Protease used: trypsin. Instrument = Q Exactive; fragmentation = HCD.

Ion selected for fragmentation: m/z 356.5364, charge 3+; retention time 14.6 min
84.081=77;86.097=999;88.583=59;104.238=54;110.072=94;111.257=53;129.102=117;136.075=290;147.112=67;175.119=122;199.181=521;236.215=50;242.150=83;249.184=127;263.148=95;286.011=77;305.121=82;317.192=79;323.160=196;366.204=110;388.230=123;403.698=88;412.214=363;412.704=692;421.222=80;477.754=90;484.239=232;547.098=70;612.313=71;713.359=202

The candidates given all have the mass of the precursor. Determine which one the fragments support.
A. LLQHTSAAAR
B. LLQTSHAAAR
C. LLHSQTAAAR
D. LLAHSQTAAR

B = LLQTSHAAAR. The counts of b and y ions that match are 6 for A, 8 for B, 5 for C and 4 for D.

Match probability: 99%
Labelled peaks: Imm-L/I 86.097; Imm-H 110.072; y1 175.119; a2 199.181; internal LQ 242.150; y5^2+ 263.148; y3 317.192; y4 388.230; y8-H2O^2+ 412.214; y8-NH3^2+ 412.704; y8^2+ 421.222; y9^2+ 477.754; y6 612.313; y7 713.359